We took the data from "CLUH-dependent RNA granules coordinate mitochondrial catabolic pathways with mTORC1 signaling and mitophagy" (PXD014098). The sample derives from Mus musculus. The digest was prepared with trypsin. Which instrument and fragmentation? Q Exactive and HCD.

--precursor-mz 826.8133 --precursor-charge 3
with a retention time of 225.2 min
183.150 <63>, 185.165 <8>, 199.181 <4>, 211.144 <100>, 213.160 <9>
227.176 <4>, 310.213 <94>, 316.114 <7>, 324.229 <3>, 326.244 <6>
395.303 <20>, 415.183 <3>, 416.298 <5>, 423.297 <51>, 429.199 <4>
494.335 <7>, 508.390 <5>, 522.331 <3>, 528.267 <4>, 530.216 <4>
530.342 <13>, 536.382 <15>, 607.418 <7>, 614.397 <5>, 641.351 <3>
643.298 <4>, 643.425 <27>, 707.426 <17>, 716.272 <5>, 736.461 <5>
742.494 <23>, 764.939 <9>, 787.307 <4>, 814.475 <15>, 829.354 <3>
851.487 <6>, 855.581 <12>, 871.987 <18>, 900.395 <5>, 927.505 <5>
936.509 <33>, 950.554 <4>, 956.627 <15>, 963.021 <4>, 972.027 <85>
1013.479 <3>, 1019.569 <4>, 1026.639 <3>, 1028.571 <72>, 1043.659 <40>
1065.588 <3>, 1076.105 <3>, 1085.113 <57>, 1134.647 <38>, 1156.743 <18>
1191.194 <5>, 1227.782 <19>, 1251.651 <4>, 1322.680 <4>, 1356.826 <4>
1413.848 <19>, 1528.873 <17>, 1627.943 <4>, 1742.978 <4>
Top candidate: PLVIIAEDVDGEALSTLVLNRLK
Confidence: 99%
Share of listed intensity explained: 96%
Bond coverage: 20 of 22
Source protein: 60 kDa heat shock protein, mitochondrial (Hspd1, P63038)
Species: Mus musculus
Precursor neutral mass: 2477.418 Da
Interpreted peaks: {"a2": 183.150, "int. LV-28": 185.165, "int. II-28": 199.181, "b2": 211.144, "int. LV": 213.160, "int. II": 227.176, "b3": 310.213, "int. AED": 316.114, "int. LVI": 326.244, "a4": 395.303, "int. AEDV": 415.183, "y3": 416.298, "b4": 423.297, "int. IAED": 429.199, "a5": 508.390, "y9^2": 522.331, "y4": 530.342, "b5": 536.382, "b6": 607.418, "y11^2": 614.397, "y5": 643.425, "y13^2": 707.426, "b7": 736.461, "y6": 742.494, "y14^2": 764.939, "y15^2": 814.475, "b8": 851.487, "y7": 855.581, "y16^2": 871.987, "y17-18^2": 927.505, "y17^2": 936.509, "b9": 950.554, "y8": 956.627, "y18-18^2": 963.021, "y18^2": 972.027, "y19-18^2": 1019.569, "y9-17": 1026.639, "y19^2": 1028.571, "y9": 1043.659, "b10": 1065.588, "y20-18^2": 1076.105, "y20^2": 1085.113, "y21^2": 1134.647, "y10": 1156.743, "y22^2": 1191.194, "y11": 1227.782, "b12": 1251.651, "b13": 1322.680, "y12": 1356.826, "y13": 1413.848, "y14": 1528.873, "y15": 1627.943, "y16": 1742.978}